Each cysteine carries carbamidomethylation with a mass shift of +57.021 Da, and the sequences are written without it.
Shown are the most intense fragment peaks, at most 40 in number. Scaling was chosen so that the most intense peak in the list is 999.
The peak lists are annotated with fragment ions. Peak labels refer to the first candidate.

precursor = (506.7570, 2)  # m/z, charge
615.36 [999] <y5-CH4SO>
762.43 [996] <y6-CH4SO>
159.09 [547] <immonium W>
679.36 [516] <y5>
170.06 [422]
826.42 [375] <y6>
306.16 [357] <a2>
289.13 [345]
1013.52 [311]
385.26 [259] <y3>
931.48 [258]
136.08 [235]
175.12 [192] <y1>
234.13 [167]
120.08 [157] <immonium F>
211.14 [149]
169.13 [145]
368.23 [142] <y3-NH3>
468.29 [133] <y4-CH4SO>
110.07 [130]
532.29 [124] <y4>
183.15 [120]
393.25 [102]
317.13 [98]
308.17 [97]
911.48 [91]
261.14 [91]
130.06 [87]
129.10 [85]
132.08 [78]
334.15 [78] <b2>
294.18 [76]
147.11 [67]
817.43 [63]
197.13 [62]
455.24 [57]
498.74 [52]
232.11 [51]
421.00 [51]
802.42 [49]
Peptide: WFFM[+15.9949]PLR (prob. 99%)
Modifications: oxidation on M4 | Monoisotopic mass: 1011.5000 Da | Bond coverage: 5 of 6 | Order taken from the database: P5-L6

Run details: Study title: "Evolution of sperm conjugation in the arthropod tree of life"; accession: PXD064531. Experimental condition: organism: Cuerna striata; material: spermatostyles (pooled from several males); extract: SDS-PAGE gel slice, in-gel tryptic digest; fraction: gel slice 2. The proteins underwent trypsin digestion. Data acquired on Orbitrap Fusion Lumos.